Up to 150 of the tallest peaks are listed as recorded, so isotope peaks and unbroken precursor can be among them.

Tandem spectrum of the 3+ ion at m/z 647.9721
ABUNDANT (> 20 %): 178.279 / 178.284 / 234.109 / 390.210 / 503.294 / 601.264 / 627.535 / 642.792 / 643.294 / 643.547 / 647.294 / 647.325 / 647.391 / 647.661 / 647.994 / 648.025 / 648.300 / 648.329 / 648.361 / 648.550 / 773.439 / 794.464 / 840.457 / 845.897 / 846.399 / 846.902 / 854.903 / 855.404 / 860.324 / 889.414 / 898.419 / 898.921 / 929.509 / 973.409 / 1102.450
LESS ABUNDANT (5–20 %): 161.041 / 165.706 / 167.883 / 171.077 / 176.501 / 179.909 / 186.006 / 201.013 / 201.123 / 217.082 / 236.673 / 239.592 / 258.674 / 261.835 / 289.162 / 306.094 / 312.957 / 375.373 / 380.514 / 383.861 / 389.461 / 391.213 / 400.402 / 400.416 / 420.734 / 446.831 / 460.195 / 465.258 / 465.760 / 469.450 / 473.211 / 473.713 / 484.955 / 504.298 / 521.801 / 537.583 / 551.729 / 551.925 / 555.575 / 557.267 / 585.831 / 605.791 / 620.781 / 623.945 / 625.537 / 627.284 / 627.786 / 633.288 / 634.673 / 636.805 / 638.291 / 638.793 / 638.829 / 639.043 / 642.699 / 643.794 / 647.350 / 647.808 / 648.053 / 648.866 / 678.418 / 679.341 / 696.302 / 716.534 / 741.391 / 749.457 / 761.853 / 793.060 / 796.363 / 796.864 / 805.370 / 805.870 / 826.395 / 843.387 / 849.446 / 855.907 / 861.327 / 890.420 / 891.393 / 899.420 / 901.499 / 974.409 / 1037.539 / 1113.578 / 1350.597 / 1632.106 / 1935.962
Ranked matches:
1. [-17.0265]-QTTFHDM[+15.9949]IEVALHSVSQ (99%)
Error: +0.3 ppm; Explained intensity: 32%; Bond coverage: 9 of 16; Organism: Bacillus subtilis; Precursor neutral mass: 1940.894 Da
Annotation: 234.109: y2, 898.419: b16^2+, 898.921: b16^2+ 13C, 855.404: b15^2+ 13C, 854.903: b15^2+, 860.324: b7, 845.897: b15-H2O^2+, 889.414: b16-H2O^2+, 840.457: y8, 846.902: b15-H2O^2+ 13C2, 1102.450: b9, 973.409: b8, 846.399: b15-H2O^2+ 13C, 601.264: b10^2+, 805.870: b14^2+ 13C, 741.391: y7, 551.729: b9^2+, 855.907: b15^2+ 13C2, 796.864: b14-H2O^2+ 13C, 761.853: b13^2+, 899.420: b16^2+ 13C2, 557.267: y5, 861.327: b7 13C, 796.363: b14-H2O^2+, 420.734: y8^2+, 974.409: b8 13C, 217.082: y2-NH3, 805.370: b14^2+

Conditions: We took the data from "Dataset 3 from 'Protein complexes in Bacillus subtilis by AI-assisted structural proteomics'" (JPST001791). Organism: Bacillus subtilis subsp. subtilis str. 168. Sample details: strain: 168; material: cells, soluble proteome; treatment: in-cell crosslinking with DSSO; extract: crosslinked peptides enriched by cation exchange and size exclusion chromatography. Digestion: trypsin. Spectrometer: Orbitrap Fusion Lumos.